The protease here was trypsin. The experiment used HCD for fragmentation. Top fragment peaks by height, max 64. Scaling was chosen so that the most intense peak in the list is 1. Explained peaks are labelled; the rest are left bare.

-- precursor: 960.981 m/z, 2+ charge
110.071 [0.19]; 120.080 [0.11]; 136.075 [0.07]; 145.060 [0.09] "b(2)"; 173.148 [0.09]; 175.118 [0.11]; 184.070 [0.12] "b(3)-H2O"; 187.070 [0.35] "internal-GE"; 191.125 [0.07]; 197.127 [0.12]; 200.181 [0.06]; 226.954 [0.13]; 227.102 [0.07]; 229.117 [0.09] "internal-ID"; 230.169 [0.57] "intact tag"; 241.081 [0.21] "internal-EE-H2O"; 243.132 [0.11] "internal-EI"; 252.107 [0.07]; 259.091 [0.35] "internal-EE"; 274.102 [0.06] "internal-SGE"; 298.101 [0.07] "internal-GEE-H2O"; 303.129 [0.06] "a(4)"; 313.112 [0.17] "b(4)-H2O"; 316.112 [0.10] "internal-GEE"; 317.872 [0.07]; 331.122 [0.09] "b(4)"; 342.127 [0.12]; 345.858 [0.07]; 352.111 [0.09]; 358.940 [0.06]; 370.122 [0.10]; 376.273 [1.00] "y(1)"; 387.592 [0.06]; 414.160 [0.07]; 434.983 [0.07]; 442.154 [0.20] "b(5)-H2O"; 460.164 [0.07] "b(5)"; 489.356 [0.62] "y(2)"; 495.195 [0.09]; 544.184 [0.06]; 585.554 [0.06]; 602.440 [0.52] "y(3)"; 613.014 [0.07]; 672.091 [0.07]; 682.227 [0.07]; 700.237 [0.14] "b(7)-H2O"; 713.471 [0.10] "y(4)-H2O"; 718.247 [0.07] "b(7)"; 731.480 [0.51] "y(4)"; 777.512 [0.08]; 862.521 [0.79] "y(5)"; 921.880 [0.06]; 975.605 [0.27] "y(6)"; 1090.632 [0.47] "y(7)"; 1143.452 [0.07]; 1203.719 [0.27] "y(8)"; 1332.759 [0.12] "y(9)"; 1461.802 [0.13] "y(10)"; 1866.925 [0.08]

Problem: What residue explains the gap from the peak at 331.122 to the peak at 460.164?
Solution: They sit 129.042 apart, and that matches glutamate (E) (residue mass 129.043).

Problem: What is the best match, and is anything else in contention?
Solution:
1. GSGEEEEIDIMELLK[TMT6plex] - firm, 99%